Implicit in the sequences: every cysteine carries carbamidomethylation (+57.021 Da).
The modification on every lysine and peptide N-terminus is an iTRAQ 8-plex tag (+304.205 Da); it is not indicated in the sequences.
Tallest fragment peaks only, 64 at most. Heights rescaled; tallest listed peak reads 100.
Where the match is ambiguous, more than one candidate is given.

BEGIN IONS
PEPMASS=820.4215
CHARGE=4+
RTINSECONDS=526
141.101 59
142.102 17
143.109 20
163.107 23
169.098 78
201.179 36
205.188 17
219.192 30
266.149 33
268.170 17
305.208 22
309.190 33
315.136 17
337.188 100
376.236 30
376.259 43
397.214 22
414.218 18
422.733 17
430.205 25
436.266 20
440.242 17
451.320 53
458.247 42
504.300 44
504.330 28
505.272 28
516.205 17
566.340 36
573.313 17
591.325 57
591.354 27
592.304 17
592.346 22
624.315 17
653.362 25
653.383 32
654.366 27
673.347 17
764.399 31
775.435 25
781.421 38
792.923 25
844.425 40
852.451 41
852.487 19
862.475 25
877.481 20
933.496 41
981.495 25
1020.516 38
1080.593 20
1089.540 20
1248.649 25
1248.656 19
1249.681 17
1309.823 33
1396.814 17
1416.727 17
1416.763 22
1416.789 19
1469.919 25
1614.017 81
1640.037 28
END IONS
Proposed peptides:
1. AQSPSSASSSASSSPAPAPAPAVEAQSDK: probable
Chemical formula: C123[13C]14H224N38[15N]2O52; Precursor error: +1.4 ppm; Explained intensity: 31%; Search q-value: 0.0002; Protein: Dihydrolipoamide acetyltransferase component of pyruvate dehydrogenase complex (Ahy_B09g099147, A0A444XTX5); Organism: Arachis hypogaea; Neutral mass: 3277.657 Da; Order not shown by the fragments: A1-Q2, S3-S5, S6-A7, S9-A16, P17-A18, P19-A20, P21-A22, V23-E24
Fragment assignments: 451.320 (y1), 566.340 (y2), 653.383 (y3), 781.421 (y4), 852.487 (y5), 1080.593 (y7), 1248.656 (y9), 1416.763 (y11), 792.923 (y13++), 504.300 (b2), 775.435 (b5), 933.496 (b7), 1020.516 (b8), 764.399 (y4-NH3), 1089.540 (b9-H2O), 266.149 (PAP internal), 337.188 (PAPA internal)

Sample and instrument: Species sampled: Arachis hypogaea. Sample details: run type: fraction series; material: shell; extract: high-pH reversed-phase peptide fraction; itraq channels: mixed treatment conditions. Peptides were produced with trypsin as the protease. Mass spectrometer: TripleTOF 5600.